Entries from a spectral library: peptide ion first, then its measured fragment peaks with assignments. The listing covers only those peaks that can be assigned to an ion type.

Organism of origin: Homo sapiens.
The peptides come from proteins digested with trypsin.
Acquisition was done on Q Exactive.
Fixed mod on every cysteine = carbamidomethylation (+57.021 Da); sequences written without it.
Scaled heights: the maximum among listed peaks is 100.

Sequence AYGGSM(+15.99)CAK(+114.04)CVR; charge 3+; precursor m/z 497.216
[136.076,100] imm. Y|[175.118,9] y1|[207.112,56] a2|[434.216,18] y3
[527.727,9] y7++|[628.262,16] y10++|[676.357,13] y4|[907.418,22] y6
Reliability: 99%